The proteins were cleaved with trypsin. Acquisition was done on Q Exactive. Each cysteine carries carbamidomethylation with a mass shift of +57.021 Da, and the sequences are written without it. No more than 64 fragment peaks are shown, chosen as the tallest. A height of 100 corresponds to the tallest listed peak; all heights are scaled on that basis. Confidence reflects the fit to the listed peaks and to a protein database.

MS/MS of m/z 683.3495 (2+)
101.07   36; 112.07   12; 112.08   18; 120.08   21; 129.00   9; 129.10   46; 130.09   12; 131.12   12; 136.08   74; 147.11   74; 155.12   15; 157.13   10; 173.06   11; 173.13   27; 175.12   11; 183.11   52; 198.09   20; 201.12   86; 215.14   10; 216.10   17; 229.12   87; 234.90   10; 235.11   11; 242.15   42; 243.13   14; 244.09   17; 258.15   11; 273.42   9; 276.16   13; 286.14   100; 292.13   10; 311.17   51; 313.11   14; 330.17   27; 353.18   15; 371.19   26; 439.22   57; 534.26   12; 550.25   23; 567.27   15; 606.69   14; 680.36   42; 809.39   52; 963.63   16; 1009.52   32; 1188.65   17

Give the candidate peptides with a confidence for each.
LDGASIELQYEK (confident)

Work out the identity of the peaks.
immonium Q 101.07, y1-H2O 129.10, y1-NH3 130.09, immonium Y 136.08, y1 147.11, int DG 173.06, int GAS-H2O 198.09, a2 201.12, int IE-CO 215.14, int GAS 216.10, b2 229.12, int LQ 242.15, int IE 243.13, int DGA 244.09, a3 258.15, y2 276.16, b3 286.14, int QY 292.13, int SIE 330.17, int ELQ-H2O 353.18, int ELQ 371.19, y3 439.22, int ELQY 534.26, y4-NH3 550.25, y4 567.27, y5 680.36, y6 809.39, y8 1009.52

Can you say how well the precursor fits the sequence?
The error is +1.5 ppm, given a calculated m/z of 683.3485.

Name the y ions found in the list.
y1, y2, y3, y4, y5, y6 and y8.